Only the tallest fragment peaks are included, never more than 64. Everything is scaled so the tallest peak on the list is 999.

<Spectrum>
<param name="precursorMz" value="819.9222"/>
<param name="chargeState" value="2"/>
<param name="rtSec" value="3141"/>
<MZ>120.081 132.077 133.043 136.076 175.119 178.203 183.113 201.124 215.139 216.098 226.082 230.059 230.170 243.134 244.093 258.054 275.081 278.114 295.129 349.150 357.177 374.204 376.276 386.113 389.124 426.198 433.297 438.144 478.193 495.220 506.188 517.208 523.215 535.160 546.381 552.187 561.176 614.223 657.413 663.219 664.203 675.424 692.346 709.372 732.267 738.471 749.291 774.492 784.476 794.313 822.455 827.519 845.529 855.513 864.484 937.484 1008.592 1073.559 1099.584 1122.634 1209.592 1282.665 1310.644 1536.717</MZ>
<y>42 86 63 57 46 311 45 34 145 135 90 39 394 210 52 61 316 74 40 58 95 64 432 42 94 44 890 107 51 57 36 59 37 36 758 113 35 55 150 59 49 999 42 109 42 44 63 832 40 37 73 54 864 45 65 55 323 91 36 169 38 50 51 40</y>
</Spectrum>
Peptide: LENC(+57.02)NYAVELGK(+229.16)
ID confidence: 80%
Alternative assignments: IENC(+57.02)NYAVELGK(+229.16) (20%)
Leucine and isoleucine cannot be told apart here.
Observed mass: 1637.830 Da
What each peak is, assuming the first: 133.043 = immonium C(cam), 136.076 = immonium Y, 215.139 = a2, 216.098 = internal EN-CO, 226.082 = internal EN-H2O, 230.170 = tag ion, 243.134 = b2, 244.093 = internal EN, 275.081 = internal NC(+57.02), 278.114 = internal NY, 349.150 = internal NYA, 357.177 = b3, 376.276 = y1, 389.124 = internal NC(+57.02)N, 433.297 = y2, 438.144 = internal C(+57.02)NY, 517.208 = b4, 546.381 = y3, 552.187 = internal NC(+57.02)NY, 614.223 = b5-NH3, 657.413 = y4-H2O, 675.424 = y4, 774.492 = y5, 794.313 = b6, 827.519 = y6-H2O, 845.529 = y6, 1008.592 = y7, 1122.634 = y8, 1282.665 = y9

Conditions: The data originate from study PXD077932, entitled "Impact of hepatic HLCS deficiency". Sample source (organism): Mus musculus. Experimental condition: run type: fraction series; material: liver; genotype: Hlcs floxed; time: 24 h fasted; tmt mix: eGFP-injected control and iCre-injected Hlcs liver knockout; fraction: 19. The protease used was trypsin. Tandem mass spectra were obtained on Orbitrap Fusion Lumos by means of HCD fragmentation.